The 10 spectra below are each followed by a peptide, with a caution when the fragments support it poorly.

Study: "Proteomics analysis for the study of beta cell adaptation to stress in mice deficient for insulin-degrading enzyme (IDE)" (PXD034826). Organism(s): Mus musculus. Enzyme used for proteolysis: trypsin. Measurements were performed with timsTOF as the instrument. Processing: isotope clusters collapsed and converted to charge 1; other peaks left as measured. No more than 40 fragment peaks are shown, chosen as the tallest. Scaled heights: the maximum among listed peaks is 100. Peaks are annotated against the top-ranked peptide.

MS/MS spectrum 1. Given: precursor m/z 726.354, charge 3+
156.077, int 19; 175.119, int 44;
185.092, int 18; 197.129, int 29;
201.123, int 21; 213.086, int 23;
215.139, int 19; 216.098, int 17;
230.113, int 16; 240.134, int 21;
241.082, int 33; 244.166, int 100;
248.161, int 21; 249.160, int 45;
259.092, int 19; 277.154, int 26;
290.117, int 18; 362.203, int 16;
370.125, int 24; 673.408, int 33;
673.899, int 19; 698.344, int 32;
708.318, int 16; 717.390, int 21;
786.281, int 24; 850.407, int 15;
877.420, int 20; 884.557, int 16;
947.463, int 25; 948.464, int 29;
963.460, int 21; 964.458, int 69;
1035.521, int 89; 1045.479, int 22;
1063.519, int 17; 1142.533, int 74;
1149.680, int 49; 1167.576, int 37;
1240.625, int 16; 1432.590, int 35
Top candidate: not identified

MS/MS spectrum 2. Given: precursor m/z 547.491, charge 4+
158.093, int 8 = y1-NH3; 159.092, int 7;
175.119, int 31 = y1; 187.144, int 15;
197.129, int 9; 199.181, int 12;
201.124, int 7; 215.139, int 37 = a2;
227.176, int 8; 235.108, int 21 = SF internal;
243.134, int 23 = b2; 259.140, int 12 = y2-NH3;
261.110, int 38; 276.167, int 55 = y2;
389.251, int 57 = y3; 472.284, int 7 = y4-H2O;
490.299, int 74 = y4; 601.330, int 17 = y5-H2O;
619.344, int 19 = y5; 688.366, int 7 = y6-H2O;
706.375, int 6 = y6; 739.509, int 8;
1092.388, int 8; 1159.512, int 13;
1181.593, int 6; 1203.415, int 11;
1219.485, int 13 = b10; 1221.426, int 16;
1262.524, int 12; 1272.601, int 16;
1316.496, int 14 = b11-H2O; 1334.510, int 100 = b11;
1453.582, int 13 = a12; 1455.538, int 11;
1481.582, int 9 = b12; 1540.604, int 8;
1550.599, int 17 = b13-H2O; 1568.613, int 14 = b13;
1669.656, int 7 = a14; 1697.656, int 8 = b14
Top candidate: IEIESFFEGEDFSETLTR with a calcium ion in place of two protons (+37.947 Da); the site is not settled 0.90

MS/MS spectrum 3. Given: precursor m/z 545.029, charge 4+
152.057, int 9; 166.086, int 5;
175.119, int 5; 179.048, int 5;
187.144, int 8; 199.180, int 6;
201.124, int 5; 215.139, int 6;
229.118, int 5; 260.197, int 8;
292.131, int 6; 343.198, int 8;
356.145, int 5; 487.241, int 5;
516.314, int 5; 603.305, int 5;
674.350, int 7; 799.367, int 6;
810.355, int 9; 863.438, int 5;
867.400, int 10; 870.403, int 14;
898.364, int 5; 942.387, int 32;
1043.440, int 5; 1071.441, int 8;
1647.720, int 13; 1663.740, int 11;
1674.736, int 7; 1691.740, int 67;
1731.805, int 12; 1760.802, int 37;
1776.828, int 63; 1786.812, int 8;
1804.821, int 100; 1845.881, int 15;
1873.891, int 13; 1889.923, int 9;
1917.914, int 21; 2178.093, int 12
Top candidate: unknown

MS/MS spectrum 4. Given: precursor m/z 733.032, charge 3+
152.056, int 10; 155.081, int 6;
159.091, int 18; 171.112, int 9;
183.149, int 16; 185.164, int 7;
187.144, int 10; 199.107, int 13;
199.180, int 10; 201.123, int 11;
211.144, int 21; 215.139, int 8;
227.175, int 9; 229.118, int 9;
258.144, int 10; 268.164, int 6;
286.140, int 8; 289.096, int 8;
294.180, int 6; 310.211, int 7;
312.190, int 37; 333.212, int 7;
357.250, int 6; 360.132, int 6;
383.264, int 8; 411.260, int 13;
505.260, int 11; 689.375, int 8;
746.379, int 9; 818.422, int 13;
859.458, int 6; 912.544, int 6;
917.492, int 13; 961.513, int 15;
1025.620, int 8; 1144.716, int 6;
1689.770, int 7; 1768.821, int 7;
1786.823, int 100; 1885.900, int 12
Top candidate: not identified

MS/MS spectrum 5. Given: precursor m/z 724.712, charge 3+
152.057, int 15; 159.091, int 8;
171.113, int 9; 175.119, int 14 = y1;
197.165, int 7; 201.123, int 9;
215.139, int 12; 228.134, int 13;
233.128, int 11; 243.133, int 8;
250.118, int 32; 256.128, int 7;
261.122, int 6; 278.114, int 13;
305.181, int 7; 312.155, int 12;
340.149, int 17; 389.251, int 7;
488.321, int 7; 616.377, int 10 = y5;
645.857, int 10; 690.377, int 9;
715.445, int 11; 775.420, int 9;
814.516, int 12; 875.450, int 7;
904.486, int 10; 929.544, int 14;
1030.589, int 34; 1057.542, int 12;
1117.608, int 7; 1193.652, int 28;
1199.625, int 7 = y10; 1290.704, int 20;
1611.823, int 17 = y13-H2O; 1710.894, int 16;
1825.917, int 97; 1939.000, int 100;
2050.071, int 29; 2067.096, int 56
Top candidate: KLDVSIEM[Carbamidomethyl]PEELDISQLR 0.20; alternatively PAGPGDGRPNLRMKFQGAFR 0.15; alternatively [Carbamidomethyl]-KLDVSIEMPEELDISQLR 0.05

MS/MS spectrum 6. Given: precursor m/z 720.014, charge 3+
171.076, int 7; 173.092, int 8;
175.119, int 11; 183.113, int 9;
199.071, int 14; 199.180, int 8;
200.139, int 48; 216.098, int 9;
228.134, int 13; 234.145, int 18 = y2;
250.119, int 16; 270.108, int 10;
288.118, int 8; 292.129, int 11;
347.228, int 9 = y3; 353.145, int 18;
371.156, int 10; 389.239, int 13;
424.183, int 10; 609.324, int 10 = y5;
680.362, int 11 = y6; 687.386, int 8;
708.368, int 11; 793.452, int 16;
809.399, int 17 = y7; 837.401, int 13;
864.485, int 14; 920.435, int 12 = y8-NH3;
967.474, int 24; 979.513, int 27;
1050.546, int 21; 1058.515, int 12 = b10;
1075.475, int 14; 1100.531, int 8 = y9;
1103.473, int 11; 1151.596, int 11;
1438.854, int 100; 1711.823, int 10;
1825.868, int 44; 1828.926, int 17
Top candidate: KQ[Deamidated]TIENSQGAYQEAFDISK 0.30; alternatively KQTIENSQ[Deamidated]GAYQEAFDISK 0.30; alternatively KQTIEN[Deamidated]SQGAYQEAFDISK 0.30
The peaks do not settle the modification site.

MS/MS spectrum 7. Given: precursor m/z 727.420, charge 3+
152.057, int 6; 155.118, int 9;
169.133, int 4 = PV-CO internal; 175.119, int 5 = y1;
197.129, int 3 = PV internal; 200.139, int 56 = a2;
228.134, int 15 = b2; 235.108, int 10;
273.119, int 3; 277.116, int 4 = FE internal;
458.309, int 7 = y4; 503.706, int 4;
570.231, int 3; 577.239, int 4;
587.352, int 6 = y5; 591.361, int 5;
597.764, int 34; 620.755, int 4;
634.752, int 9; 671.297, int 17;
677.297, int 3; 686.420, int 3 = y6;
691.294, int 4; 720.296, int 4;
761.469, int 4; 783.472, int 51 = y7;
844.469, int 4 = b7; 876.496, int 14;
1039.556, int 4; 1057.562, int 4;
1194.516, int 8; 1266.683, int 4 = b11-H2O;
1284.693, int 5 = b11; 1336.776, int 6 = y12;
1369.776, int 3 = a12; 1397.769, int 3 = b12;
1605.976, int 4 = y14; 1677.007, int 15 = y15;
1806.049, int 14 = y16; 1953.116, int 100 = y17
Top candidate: [Carbamidomethyl]-GIFEALRPLETLPVEGLIR 0.70

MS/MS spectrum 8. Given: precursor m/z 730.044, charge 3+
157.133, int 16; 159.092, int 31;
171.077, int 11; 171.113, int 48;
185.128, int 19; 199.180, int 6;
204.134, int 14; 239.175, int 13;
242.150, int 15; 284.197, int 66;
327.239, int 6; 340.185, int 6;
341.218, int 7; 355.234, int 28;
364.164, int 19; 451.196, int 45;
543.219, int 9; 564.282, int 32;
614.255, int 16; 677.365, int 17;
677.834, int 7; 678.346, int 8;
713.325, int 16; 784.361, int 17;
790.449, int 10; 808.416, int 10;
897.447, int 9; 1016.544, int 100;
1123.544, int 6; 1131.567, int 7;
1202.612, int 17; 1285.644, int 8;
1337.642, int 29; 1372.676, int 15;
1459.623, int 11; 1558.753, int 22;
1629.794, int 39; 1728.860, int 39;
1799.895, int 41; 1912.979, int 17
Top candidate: no peptide assigned

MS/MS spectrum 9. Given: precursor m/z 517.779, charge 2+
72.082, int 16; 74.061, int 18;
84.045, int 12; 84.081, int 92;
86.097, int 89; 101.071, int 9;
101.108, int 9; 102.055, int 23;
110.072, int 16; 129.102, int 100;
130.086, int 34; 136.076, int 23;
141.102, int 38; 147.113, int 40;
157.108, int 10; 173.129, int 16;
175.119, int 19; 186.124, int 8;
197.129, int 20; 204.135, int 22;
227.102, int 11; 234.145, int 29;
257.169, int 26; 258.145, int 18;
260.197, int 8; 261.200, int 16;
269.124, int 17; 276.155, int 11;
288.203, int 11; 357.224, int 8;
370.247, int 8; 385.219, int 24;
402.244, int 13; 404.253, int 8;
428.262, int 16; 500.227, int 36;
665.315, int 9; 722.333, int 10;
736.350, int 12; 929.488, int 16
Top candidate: none found

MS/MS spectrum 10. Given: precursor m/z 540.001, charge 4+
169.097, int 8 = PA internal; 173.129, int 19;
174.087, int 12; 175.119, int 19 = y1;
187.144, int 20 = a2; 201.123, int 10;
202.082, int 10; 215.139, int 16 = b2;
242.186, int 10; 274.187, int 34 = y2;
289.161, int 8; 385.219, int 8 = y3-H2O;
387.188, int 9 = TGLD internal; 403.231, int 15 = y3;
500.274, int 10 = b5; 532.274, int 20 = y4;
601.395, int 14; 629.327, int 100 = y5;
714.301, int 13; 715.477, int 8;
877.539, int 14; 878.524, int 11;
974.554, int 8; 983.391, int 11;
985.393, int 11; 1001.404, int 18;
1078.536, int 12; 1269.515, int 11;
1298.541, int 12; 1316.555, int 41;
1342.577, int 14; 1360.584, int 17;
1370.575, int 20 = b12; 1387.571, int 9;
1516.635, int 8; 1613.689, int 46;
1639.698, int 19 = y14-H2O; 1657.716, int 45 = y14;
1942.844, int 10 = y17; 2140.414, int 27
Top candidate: ITGLDPAEPYFQGTPEEVR + a calcium ion in place of two protons (+37.947 Da) (site open) 0.40